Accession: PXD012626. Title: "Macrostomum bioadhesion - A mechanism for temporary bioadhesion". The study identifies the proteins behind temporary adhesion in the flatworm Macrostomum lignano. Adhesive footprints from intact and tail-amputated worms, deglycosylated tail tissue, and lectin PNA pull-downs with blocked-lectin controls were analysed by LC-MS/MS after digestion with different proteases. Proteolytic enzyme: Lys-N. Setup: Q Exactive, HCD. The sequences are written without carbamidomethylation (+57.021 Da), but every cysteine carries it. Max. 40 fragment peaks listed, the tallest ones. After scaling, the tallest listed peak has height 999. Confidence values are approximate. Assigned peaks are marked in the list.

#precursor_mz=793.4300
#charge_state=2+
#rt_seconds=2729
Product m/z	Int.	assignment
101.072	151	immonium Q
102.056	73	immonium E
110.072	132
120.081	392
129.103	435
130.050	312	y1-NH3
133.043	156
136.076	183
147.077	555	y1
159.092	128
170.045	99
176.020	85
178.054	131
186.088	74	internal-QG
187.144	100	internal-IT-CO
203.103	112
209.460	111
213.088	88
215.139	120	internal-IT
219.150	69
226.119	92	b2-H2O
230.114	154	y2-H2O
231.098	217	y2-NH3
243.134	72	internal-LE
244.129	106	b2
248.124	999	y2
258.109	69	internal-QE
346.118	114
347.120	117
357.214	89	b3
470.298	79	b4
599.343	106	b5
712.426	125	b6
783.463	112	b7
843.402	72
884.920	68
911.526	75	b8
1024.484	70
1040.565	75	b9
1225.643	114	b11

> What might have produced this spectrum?
KDLLELAQEQGITQ (prob. 99%)

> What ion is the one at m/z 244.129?
The peak at m/z 244.129 comes from b2, that is, the first 2 residues (KD), charge 1+.